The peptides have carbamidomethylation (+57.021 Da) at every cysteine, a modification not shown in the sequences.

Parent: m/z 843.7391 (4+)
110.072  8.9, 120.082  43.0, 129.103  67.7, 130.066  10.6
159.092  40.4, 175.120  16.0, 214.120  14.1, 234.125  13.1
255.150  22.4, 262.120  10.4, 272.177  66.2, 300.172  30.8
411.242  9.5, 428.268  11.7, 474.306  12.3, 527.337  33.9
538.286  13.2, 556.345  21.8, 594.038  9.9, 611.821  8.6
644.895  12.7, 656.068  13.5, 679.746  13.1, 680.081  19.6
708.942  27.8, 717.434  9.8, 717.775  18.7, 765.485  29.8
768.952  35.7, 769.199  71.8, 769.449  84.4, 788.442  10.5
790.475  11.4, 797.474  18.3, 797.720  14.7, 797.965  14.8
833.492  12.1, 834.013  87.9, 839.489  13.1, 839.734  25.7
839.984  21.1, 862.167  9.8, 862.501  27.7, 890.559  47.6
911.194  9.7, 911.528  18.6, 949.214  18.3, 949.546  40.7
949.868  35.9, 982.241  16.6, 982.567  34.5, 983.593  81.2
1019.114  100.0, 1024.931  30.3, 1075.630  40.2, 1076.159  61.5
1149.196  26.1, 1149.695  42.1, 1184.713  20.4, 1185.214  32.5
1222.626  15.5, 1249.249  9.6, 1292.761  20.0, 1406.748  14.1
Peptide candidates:
- WLKVNFSEAFIAWIHIKALRVFVESVLR (99%)
Mods: none
Elemental formula: C164H251N41O36
Explained intensity: 82%
Bonds covered: 17 of 27
Protein match: V-type proton ATPase subunit C 2 (ATP6V1C2, Q8NEY4)
Residues: 327-354
Species: Homo sapiens
Precursor neutral mass: 3370.927 Da
Stretches of unproven order: W1-L2, S7-E8, A18-E24, S25-L27
Peak labels: 175.120 is y1; 474.306 is y4; 644.895 is y11 2+; 708.942 is y12 2+; 765.485 is y13 2+; 834.013 is y14 2+; 556.345 is y14 3+; 890.559 is y15 2+; 594.038 is y15 3+; 983.593 is y16 2+; 656.068 is y16 3+; 1019.114 is y17 2+; 679.746 is y17 3+; 717.434 is y18 3+; 1149.196 is y19 2+; 1184.713 is y20 2+; 1292.761 is y22 2+; 862.167 is y22 3+; 911.194 is y23 3+; 949.214 is y24 3+; 982.241 is y25 3+; 1024.931 is y26 3+; 768.952 is y26 4+; 300.172 is b2; 428.268 is b3; 527.337 is b4; 788.442 is b6; 538.286 is b9 2+; 1222.626 is b10; 611.821 is b10 2+; 1406.748 is b12; 411.242 is b3-NH3; 272.177 is a2; 839.489 is parent-NH3 4+; 214.120 is int(VN); 234.125 is int(NF-CO); 262.120 is int(NF); 110.072 is immonium H; 120.082 is immonium F; 159.092 is immonium W; 680.081 is y17 3+ M+1; 717.775 is y18 3+ M+1; 769.199 is y26 4+ M+1; 769.449 is y26 4+ M+2; 839.734 is parent-NH3 4+ M+1; 839.984 is parent-NH3 4+ M+2; 862.501 is y22 3+ M+1; 911.528 is y23 3+ M+1; 949.546 is y24 3+ M+1; 982.567 is y25 3+ M+1; 1149.695 is y19 2+ M+1; 1185.214 is y20 2+ M+1

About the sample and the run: Derived from Homo sapiens. The peptides come from proteins digested with trypsin. MS/MS fragmentation: HCD.